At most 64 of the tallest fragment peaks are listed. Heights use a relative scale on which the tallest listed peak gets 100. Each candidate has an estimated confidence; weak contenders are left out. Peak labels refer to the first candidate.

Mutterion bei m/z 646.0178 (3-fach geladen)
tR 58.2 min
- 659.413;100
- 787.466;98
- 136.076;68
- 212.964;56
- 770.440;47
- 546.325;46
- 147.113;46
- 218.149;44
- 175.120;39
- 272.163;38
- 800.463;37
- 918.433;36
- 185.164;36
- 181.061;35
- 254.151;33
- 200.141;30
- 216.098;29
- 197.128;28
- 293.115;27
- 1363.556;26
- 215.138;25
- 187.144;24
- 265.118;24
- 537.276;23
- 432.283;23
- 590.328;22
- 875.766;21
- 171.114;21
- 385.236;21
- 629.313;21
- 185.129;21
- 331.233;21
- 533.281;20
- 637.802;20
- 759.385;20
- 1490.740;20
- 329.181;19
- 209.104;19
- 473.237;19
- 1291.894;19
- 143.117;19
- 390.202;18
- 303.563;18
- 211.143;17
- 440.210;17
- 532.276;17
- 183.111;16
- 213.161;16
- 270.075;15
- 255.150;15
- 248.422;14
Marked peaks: y6 659.413, y7 787.466, immonium Y 136.076, y7-NH3 770.440, y5 546.325, y1 147.113, y2 218.149, b3 272.163, b3-H2O 254.151, y2-H2O 200.141, NT internal 216.098, TI-H2O internal 197.128, YE internal 293.115, TI internal 215.138, TI-CO internal 187.144, YE-CO internal 265.118, y4 432.283, b2 171.114, y7-H2O^2+ 385.236, IA internal 185.129, y3 331.233, LNT internal 329.181, a2 143.117
Likeliest peptide: IGTIYEGTSNIQLNTIAK (prob. 99%)
Mods: none | Calculated monoisotopic mass: 1935.0313 Da | Error: +0.1 ppm | Bond coverage: 9 of 17 | Protein match: Short/branched chain specific acyl-CoA dehydrogenase, mitochondrial (ACADSB, Q5EAD4) | Position in protein: 409-426 | Protein's organism: Bos taurus | Measured neutral mass: 1935.032 Da | Residues the ladder does not order: I1-G2, I4-I11

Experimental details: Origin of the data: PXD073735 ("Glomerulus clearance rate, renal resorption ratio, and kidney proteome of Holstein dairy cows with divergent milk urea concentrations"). The sample was sourced from Bos taurus. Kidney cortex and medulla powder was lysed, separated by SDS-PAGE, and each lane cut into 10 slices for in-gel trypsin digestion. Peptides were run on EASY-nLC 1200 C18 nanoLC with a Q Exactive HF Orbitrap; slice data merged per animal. Proteins were cut into peptides with trypsin. Data acquired on Q Exactive HF.